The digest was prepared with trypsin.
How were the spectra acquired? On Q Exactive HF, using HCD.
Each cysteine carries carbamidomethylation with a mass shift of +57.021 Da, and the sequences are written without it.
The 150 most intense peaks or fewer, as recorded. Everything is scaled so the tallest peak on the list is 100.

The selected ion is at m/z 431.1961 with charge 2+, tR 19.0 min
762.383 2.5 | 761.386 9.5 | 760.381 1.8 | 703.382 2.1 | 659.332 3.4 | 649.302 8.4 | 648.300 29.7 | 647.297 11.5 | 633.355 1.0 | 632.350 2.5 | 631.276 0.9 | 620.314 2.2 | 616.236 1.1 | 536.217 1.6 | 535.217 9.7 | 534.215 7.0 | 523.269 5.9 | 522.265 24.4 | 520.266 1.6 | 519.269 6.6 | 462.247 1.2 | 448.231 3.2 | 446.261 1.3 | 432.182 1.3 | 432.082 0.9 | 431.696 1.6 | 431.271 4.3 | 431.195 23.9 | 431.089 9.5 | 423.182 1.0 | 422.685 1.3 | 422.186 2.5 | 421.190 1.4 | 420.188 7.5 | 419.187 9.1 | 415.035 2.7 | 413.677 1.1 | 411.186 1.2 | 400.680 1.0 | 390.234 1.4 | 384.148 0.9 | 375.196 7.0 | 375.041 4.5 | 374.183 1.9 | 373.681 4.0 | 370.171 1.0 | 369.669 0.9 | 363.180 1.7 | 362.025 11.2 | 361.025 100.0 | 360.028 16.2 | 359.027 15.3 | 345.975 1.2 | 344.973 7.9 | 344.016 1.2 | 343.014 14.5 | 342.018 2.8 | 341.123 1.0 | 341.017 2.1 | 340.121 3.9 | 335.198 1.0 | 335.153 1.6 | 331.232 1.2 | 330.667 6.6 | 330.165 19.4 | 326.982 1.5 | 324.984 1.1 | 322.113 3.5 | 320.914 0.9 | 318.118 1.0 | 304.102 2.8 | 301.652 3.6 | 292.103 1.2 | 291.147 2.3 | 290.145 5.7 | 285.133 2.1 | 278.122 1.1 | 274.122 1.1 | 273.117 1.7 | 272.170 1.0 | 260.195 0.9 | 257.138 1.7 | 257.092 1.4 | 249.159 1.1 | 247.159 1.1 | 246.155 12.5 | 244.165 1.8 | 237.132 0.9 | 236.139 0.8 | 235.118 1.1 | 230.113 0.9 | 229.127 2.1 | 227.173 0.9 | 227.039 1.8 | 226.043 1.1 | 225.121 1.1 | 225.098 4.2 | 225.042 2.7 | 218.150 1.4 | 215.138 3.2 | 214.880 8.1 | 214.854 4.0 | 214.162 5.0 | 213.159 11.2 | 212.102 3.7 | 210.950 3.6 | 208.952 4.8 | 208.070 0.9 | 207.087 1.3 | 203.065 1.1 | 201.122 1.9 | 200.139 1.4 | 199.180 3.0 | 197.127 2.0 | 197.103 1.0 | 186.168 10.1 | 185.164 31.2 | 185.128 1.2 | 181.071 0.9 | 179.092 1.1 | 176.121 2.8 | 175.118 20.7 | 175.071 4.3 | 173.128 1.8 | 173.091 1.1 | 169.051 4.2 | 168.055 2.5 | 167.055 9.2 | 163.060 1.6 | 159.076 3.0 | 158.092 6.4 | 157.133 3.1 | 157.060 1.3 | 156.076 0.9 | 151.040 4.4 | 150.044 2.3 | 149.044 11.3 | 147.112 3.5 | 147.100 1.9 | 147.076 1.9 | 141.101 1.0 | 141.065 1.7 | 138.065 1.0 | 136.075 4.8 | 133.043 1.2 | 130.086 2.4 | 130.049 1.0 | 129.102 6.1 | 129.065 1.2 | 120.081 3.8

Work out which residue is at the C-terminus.
R = arginine.

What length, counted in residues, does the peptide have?
It contains 7 residues.

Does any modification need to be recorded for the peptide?
No, nothing to report.

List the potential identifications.
1. DSHFEAR - 0.99

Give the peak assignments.
  120.08 imm F
  158.09 y1-17
  175.07 a2
  175.12 y1
  176.12 y1 isotope
  203.07 b2
  229.13 y2-17
  246.16 y2
  247.16 y2 isotope
  322.11 b3-18
  330.17 y5^2+
  330.67 y5^2+ isotope
  340.12 b3
  341.12 b3 isotope
  373.68 y6^2+
  374.18 y6^2+ isotope
  375.20 y3
  422.19 parent-18^2+
  422.69 parent-18^2+ isotope
  431.20 parent^2+
  431.70 parent^2+ isotope
  522.27 y4
  523.27 y4 isotope
  616.24 b5
  659.33 y5

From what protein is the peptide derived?
Troponin T, fast skeletal muscle (Tnnt3, Q9QZ47), residues 90 to 96.

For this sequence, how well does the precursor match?
The calculated value is m/z 431.1961, and the resulting error is 0.0 ppm.

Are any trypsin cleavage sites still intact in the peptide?
No, none.

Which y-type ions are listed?
y1, y2, y3, y4, y5 and y6.